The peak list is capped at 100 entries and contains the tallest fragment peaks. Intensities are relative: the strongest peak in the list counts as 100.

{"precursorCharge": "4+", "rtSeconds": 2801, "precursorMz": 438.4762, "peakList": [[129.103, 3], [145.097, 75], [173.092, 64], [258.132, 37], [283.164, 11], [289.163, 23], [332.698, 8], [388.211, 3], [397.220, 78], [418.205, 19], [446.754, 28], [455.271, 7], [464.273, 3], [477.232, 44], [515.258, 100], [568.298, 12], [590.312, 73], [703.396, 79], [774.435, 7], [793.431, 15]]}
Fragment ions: y2 +NR = 289.16 | y3 +E = 418.21 | y4 +P = 515.26 | y4^2+ = 258.13 | b4 = 464.27 | b5^2+ +T = 283.16 | b6^2+ +V = 332.70 | b7 +E = 793.43 | b7^2+ = 397.22 | b8^2+ +V = 446.75 | b10^2+ +QD = 568.30 | b7-H2O^2+ = 388.21
ID: RIGHTVEVQDTPENR (99%)
Mods: none
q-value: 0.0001
Neutral mass: 1749.876 Da
Residues whose order the peaks leave open: R1-H4, Q9-D10, N14-R15

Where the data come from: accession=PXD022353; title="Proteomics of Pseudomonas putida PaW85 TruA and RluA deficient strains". Material from Pseudomonas putida KT2440 was analysed. The sample: strain: PaW85 (KT2440 isogenic); material: whole cells; genotype: truA deletion; medium: M9 glucose + casamino acids; time: mid-log phase. The peptides result from digestion with trypsin. Data were collected on LTQ Orbitrap XL.